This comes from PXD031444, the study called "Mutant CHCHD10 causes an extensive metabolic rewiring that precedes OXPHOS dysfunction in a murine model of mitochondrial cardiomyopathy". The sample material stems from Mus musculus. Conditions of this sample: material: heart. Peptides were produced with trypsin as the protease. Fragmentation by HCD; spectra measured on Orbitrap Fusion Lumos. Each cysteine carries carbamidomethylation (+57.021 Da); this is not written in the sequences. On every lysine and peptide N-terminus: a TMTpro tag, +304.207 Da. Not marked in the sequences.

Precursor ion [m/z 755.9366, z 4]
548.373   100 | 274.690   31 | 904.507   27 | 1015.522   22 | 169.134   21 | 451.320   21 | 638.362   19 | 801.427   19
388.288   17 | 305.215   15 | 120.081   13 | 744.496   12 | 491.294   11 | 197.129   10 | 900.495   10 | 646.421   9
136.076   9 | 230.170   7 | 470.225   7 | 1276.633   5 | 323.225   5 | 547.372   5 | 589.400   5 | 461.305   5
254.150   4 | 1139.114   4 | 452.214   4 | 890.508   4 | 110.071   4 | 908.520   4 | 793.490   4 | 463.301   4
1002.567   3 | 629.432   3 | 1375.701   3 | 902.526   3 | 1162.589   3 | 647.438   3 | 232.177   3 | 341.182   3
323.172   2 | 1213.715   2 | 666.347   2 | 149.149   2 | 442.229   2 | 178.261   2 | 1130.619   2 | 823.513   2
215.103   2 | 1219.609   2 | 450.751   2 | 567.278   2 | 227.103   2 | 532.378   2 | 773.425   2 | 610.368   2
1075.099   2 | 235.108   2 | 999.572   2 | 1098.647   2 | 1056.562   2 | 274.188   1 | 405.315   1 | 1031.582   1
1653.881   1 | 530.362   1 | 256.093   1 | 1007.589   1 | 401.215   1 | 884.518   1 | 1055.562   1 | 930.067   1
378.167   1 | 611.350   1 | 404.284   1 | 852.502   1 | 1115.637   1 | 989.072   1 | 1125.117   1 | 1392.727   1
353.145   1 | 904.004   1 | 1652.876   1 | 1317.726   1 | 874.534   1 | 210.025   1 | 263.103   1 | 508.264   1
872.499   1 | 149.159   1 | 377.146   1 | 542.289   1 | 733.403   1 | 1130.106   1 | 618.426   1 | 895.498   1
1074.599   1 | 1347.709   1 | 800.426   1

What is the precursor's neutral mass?
3019.717 Da, which is the difference m/z − 1.00728 multiplied by 4.

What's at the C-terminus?
Lysine, i.e. K.

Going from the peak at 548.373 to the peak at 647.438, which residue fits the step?
Delta = 99.065; match: valine (V) (residue mass 99.068).

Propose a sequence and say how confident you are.
WFYVDFGGVKPVGSEPVPK, probability 99%

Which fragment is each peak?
[(120.08, "immonium F"), (136.08, "immonium Y"), (169.13, "internal PV-CO"), (197.13, "internal PV"), (215.10, "internal VD"), (227.10, "internal EP"), (235.11, "internal DF-CO"), (254.15, "internal PVG"), (263.10, "internal DF"), (274.69, "y2++"), (305.22, "whole tag"), (341.18, "internal PVGS"), (377.15, "internal DFGG"), (378.17, "internal YVD"), (451.32, "y1"), (463.30, "a1"), (470.23, "internal PVGSE"), (491.29, "b1"), (530.36, "y2-H2O"), (532.38, "internal VK"), (548.37, "y2"), (567.28, "internal PVGSEP"), (589.40, "internal GVK"), (610.37, "a2"), (629.43, "y3-H2O"), (638.36, "b2"), (646.42, "internal GGVK"), (647.44, "y3"), (744.50, "y4"), (773.43, "a3"), (801.43, "b3"), (823.51, "y10++"), (872.50, "a4"), (895.50, "b10-H2O++"), (900.50, "b4"), (904.51, "b10++"), (930.07, "y13++"), (999.57, "y7-H2O"), (1002.57, "b12++"), (1015.52, "b5"), (1074.60, "b14++"), (1075.10, "b14++ 13C"), (1098.65, "y8-H2O"), (1130.11, "b15-H2O++"), (1139.11, "b15++"), (1162.59, "b6"), (1213.72, "y9"), (1219.61, "b7"), (1276.63, "b8"), (1347.71, "a9"), (1375.70, "b9")]

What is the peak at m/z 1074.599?
m/z 1074.599 corresponds to b14++, i.e. the first 14 residues (WFYVDFGGVKPVGS), charge 2+.